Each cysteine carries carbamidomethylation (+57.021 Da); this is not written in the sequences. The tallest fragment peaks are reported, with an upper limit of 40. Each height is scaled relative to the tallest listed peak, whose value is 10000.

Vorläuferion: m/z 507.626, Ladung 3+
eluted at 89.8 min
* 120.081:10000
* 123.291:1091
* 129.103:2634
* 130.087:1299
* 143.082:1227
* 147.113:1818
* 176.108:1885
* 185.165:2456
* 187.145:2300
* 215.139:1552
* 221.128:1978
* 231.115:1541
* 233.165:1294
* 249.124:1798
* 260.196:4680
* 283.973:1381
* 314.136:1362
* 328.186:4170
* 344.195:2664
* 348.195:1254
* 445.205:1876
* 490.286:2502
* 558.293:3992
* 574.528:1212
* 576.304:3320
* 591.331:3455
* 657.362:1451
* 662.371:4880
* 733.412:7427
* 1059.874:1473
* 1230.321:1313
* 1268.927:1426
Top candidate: FTLVDVIAATTELK, secure, 99%
Calculated mass: 1519.8498 Da | Matched intensity: 78% | Backbone bonds with an ion: 8 of 13 | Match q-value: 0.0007
Fragment assignments: 147.113 -> y1, 260.196 -> y2, 490.286 -> y4, 591.331 -> y5, 662.371 -> y6, 733.412 -> y7, 249.124 -> b2, 576.304 -> b5, 129.103 -> y1-H2O, 130.087 -> y1-NH3, 231.115 -> b2-H2O, 344.195 -> b3-H2O, 558.293 -> b5-H2O, 657.362 -> b6-H2O, 221.128 -> a2, 143.082 -> int AA, 187.145 -> int TL-CO, 215.139 -> int TL, 328.186 -> int LVD, 120.081 -> F immonium

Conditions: The proteins had been digested by trypsin. Fragmentation was carried out by HCD.